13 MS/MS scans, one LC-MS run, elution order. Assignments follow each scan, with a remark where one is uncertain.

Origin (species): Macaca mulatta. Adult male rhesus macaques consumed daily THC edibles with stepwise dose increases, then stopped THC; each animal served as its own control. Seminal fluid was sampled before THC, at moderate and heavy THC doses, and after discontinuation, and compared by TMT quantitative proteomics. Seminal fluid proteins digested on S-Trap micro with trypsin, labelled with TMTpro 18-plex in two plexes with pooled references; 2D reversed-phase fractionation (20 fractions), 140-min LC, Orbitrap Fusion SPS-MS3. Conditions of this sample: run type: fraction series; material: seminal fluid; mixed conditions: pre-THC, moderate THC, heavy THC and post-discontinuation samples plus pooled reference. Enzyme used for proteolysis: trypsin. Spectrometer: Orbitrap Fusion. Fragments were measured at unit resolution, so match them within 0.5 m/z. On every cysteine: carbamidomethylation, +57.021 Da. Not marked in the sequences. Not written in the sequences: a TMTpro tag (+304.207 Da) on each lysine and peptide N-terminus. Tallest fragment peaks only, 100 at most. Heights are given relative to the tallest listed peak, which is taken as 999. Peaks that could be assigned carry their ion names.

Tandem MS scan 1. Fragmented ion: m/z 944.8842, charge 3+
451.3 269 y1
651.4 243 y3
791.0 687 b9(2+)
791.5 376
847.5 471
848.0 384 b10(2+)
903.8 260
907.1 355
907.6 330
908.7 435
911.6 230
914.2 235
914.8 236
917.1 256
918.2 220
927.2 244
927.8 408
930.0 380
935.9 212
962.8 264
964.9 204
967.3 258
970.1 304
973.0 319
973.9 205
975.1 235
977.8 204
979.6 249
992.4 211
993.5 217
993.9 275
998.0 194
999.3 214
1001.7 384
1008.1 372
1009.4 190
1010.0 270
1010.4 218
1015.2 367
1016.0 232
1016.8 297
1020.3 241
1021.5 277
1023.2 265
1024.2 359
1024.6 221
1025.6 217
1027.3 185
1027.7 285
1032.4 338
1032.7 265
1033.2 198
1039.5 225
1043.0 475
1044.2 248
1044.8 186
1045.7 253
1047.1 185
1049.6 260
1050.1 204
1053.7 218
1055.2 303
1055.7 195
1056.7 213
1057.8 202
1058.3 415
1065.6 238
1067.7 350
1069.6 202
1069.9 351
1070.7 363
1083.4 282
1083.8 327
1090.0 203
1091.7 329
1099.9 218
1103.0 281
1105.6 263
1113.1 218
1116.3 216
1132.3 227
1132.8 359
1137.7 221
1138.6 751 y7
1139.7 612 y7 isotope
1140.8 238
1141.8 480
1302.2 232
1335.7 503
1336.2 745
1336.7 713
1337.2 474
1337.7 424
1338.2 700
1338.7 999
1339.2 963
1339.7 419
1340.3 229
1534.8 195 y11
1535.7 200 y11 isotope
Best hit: RYAGLKPGELPTCESLK with an M+1 precursor
Certainty: 0.40

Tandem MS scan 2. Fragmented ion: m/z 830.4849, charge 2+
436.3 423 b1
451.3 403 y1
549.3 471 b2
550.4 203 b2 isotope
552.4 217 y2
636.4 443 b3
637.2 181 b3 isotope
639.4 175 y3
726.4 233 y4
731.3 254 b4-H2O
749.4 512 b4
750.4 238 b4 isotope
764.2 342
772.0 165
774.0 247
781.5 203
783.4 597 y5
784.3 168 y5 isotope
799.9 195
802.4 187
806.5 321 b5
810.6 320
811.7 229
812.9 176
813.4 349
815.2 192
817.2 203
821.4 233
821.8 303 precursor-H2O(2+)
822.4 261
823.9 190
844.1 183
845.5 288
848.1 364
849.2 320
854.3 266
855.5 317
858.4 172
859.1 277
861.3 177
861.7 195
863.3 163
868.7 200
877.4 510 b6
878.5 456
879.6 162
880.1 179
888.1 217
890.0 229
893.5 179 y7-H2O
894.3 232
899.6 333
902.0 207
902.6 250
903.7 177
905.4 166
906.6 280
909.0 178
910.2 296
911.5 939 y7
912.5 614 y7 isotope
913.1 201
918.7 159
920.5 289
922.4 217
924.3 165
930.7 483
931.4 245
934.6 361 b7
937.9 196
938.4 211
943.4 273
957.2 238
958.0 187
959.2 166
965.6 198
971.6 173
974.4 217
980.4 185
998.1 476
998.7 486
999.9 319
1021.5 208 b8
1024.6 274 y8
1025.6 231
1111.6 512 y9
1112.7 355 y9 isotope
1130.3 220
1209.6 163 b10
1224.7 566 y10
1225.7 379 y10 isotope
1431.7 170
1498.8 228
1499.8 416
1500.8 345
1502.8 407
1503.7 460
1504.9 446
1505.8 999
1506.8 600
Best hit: MLSLGAGSSTK
Certainty: 0.99

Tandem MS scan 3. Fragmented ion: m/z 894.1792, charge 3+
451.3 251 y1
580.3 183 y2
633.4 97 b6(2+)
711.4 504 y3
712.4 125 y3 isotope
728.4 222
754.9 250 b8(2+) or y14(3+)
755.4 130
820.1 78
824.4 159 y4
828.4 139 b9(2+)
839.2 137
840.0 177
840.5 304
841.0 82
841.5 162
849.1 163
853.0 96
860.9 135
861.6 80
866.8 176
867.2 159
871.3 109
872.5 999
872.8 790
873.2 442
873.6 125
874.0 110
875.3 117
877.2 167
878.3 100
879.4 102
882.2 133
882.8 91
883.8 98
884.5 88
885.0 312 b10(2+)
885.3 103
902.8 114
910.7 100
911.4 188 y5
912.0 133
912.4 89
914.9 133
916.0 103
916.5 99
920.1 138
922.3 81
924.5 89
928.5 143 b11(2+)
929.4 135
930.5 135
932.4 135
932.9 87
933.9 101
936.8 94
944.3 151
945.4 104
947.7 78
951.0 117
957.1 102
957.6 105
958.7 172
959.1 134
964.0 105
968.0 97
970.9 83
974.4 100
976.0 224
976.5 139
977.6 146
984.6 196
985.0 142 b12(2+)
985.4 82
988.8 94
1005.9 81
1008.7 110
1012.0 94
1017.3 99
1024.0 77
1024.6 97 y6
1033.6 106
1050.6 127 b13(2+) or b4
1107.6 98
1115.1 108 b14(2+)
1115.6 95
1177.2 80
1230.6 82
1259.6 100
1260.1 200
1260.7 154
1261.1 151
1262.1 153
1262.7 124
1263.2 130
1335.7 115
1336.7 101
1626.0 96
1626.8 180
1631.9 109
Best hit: IKVTTNQDM[+15.9949]LSIMEK with an M+1 precursor
Certainty: 0.99

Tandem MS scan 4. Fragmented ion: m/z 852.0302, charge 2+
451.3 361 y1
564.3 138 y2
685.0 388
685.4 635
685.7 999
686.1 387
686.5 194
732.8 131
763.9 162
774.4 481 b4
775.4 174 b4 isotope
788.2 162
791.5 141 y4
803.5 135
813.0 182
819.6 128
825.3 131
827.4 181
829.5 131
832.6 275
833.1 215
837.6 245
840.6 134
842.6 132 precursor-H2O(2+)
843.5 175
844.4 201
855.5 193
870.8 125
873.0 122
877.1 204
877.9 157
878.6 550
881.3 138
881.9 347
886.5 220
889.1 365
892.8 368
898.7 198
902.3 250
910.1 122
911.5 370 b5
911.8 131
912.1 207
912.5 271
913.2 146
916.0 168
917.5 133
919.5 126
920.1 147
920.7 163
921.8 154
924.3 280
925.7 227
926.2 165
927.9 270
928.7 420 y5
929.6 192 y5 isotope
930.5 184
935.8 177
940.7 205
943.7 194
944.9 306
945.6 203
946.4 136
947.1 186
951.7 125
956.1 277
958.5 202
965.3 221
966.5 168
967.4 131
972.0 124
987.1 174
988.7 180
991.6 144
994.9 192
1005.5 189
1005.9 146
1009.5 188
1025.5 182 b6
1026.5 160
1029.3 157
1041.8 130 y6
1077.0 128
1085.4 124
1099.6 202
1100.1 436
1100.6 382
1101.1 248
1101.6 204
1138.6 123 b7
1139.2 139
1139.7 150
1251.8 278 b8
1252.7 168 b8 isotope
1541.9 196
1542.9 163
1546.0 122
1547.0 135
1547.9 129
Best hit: DQLIHNLLK with an M+1 precursor
Certainty: 0.60

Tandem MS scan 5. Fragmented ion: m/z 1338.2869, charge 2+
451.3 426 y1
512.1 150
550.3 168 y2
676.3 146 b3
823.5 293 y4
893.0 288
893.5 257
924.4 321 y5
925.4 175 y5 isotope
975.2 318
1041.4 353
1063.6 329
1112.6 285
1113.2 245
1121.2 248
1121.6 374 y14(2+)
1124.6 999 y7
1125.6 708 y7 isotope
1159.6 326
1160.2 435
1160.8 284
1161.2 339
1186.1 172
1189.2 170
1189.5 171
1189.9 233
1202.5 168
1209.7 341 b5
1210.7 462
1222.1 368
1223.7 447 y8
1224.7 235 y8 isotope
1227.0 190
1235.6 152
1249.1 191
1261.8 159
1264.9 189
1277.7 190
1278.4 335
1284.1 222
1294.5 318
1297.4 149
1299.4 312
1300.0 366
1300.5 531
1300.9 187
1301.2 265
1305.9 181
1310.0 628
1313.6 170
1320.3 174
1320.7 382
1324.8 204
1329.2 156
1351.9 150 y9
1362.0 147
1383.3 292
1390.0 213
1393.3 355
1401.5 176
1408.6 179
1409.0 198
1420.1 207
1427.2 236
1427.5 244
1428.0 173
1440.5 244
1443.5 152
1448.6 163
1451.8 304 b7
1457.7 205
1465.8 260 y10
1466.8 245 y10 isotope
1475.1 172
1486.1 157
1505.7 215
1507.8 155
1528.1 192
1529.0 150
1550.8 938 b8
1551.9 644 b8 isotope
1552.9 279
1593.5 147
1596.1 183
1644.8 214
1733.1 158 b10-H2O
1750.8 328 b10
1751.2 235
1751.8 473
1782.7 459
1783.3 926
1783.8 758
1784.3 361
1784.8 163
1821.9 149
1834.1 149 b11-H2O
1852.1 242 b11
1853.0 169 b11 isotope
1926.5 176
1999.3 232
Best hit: EELTKNQVSLTCLVK with an M+1 precursor
Certainty: 0.99

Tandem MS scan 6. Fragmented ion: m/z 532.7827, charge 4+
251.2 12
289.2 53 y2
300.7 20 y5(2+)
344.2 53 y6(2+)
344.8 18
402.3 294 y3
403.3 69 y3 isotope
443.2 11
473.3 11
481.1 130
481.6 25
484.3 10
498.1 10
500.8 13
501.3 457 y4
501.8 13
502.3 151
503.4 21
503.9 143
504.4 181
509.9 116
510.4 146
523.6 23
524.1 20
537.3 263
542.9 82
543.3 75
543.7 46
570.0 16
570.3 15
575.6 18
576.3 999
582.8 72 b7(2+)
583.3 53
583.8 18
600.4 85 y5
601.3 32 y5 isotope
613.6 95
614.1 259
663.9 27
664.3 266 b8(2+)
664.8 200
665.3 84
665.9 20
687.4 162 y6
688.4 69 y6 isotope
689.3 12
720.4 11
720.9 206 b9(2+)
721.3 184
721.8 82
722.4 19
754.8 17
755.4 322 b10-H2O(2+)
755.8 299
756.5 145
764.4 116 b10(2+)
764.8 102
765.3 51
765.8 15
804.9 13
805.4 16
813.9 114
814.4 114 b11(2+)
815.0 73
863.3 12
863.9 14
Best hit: RMPCAEDYLSVVLNR with an M+1 precursor
Certainty: 0.99

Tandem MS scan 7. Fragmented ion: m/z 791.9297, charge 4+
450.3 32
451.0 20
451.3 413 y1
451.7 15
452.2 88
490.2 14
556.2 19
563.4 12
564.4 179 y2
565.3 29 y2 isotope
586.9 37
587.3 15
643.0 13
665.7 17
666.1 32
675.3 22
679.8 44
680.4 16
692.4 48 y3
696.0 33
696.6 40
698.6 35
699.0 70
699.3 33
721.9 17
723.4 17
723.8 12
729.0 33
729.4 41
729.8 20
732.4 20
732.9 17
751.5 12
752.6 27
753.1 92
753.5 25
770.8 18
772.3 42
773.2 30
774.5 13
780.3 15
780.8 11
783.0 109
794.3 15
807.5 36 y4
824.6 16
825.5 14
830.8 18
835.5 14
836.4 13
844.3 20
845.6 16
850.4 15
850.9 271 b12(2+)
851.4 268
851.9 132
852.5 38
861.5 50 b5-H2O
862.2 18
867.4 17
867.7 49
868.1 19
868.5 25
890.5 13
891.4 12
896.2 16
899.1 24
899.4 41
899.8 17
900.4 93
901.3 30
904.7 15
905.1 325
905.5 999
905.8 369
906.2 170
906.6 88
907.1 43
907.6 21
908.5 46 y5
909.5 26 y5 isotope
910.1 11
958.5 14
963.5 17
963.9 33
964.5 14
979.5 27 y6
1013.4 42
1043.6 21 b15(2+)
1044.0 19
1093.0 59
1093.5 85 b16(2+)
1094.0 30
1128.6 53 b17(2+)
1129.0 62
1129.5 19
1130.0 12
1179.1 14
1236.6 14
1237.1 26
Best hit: SITCIHGVWTQLPQCVATDQLK with an M+1 precursor
Certainty: 0.99

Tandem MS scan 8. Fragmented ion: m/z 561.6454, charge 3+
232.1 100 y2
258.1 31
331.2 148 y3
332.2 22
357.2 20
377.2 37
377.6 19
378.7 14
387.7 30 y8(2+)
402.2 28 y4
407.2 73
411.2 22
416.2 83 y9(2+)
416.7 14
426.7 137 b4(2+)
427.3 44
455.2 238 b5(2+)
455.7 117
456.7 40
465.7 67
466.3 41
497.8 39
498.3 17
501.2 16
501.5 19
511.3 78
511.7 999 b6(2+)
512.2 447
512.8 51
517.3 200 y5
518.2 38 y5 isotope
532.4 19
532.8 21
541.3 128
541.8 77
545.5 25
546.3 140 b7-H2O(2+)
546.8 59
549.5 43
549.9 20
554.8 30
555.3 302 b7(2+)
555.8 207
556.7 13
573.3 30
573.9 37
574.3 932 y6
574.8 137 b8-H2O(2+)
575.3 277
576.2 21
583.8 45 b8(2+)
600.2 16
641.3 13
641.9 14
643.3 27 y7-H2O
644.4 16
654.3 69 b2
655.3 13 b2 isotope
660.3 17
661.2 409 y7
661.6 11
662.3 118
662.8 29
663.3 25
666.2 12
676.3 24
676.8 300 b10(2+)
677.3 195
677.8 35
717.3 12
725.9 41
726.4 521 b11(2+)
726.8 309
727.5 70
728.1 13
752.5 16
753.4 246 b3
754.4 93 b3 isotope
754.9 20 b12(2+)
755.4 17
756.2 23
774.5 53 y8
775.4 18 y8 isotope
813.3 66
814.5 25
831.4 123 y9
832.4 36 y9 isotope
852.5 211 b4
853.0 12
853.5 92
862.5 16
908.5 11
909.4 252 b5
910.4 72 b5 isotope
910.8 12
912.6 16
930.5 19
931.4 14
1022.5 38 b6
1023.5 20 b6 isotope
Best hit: WYVVGLSGN[+0.9840]AVGR
Certainty: 0.98

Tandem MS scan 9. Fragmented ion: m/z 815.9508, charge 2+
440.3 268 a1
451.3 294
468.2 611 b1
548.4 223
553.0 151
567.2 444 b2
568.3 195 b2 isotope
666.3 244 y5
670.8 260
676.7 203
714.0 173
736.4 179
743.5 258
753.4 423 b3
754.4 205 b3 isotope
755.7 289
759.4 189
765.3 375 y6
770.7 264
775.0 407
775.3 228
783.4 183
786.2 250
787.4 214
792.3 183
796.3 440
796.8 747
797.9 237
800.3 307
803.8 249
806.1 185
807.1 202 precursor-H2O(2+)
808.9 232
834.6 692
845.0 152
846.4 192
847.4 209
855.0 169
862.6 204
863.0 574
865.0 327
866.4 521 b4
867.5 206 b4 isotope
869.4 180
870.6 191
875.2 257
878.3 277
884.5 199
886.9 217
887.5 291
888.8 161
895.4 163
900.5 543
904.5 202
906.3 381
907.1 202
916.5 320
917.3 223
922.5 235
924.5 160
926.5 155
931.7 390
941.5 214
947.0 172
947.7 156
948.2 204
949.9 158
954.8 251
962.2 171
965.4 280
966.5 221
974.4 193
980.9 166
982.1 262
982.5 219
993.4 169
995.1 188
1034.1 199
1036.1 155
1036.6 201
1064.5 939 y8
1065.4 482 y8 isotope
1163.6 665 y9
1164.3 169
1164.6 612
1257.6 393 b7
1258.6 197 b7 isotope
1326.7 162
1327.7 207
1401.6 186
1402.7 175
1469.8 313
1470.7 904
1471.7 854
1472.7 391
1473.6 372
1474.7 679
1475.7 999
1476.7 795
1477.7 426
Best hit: YVWLVYEQAR
Certainty: 0.75

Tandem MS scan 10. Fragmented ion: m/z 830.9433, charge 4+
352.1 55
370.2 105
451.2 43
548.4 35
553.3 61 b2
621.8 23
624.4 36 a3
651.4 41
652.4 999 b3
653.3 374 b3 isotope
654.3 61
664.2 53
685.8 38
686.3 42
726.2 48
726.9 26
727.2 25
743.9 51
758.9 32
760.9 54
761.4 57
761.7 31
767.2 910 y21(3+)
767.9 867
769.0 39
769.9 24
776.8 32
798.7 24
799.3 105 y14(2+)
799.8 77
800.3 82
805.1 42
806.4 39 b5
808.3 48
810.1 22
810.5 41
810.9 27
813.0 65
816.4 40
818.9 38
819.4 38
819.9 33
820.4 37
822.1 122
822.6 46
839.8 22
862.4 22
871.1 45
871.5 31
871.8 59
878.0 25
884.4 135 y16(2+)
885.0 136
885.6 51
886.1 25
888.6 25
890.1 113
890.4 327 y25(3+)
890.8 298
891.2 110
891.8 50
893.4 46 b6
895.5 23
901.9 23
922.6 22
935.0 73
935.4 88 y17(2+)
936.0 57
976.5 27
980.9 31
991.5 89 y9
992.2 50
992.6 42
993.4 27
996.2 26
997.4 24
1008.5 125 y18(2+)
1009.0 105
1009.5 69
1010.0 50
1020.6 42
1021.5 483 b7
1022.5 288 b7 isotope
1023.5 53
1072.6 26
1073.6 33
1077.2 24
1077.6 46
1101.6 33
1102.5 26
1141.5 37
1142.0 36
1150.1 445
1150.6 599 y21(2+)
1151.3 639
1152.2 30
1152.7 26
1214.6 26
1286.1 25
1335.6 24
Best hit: TFVPGSQPGEFTLGNIQNHPGLTSYVVR with an M+1 precursor
Certainty: 0.95

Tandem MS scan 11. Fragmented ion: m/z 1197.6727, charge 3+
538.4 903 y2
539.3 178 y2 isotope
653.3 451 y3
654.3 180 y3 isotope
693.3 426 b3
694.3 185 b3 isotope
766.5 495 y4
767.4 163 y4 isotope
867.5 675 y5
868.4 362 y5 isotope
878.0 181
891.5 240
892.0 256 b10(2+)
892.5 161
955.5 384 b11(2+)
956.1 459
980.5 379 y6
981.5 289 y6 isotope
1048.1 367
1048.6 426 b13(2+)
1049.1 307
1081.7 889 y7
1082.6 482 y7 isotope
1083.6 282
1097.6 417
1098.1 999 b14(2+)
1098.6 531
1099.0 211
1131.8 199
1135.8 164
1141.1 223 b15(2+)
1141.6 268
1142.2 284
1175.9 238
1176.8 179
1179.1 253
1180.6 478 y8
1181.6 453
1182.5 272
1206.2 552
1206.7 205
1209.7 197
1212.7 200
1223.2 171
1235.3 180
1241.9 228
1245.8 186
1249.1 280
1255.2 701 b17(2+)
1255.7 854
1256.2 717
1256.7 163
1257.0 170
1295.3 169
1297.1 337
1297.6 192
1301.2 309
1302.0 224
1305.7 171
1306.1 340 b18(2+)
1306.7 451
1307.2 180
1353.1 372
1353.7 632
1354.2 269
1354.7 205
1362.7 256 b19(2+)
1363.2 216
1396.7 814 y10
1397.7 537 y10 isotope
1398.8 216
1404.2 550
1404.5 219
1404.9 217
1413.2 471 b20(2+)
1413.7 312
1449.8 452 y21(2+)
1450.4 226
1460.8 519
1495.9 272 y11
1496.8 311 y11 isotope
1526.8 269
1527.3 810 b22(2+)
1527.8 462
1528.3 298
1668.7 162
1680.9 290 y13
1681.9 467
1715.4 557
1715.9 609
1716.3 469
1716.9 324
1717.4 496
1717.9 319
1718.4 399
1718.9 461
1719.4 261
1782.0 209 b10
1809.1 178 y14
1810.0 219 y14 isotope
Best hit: LCDLNKTSQIQGQVSEVTLTLDSK with an M+1 precursor
Certainty: 0.45
Could also be: LCDLNKTSQIQGQ[+0.9840]VSEVTLTLDSK, 0.15; LCDLNKTSQIQ[+0.9840]GQVSEVTLTLDSK, 0.15; LCDLN[+0.9840]KTSQIQGQVSEVTLTLDSK, 0.05

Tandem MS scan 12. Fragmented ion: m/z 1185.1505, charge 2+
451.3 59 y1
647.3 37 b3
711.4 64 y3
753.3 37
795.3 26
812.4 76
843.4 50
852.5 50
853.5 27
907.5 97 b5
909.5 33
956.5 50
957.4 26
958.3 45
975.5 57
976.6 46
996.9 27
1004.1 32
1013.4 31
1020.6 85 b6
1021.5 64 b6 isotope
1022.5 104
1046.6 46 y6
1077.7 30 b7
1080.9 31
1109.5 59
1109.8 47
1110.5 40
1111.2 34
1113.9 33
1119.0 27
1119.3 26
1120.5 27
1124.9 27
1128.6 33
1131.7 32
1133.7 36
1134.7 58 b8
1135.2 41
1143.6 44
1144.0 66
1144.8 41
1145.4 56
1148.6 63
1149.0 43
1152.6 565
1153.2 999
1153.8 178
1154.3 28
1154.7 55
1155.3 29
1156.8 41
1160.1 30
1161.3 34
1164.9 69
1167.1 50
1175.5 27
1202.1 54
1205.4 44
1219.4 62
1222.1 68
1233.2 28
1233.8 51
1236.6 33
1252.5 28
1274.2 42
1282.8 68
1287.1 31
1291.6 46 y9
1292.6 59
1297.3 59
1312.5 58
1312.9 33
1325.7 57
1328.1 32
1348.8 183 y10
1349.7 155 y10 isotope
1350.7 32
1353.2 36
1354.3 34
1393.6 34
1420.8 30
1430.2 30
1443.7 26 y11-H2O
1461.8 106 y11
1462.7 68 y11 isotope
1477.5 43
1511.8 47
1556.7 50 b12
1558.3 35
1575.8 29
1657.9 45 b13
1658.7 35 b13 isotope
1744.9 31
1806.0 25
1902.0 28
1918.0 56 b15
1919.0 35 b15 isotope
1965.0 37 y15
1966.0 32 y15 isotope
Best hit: VNEM[+15.9949]IIGGGMAYTFLK with an M+1 precursor
Certainty: 0.99

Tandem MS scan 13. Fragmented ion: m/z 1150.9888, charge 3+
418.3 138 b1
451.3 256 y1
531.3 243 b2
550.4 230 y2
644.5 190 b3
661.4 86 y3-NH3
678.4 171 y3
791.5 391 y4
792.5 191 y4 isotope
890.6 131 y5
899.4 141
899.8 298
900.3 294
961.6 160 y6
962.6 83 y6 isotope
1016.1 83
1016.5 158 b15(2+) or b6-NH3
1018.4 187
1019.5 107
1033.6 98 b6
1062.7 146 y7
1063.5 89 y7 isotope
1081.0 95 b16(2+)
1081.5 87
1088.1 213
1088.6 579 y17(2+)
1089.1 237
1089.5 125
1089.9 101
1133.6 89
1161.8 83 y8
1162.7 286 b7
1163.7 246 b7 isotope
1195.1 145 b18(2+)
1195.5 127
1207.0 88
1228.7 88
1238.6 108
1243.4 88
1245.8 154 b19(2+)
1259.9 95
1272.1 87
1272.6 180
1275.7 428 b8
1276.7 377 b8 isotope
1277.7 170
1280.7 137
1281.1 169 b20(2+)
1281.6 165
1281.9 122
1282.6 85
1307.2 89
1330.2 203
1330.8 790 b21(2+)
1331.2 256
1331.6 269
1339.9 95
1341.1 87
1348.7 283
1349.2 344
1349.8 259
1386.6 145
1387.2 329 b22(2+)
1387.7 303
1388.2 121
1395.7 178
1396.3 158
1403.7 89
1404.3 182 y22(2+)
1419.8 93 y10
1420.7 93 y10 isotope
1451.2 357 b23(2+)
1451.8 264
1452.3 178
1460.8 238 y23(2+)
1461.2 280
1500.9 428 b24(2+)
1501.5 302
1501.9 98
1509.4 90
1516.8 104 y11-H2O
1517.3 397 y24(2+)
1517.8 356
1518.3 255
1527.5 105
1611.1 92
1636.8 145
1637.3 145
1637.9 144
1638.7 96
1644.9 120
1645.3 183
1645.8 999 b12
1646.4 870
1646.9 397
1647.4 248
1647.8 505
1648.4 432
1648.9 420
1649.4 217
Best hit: IIIQNFEIPTTAN[+0.9840]RDEEVTAVLQVK
Certainty: 0.40
Could also be: IIIQN[+0.9840]FEIPTTANRDEEVTAVLQVK, 0.25; IIIQ[+0.9840]NFEIPTTANRDEEVTAVLQVK, 0.20
Same sequence; the site is what is uncertain.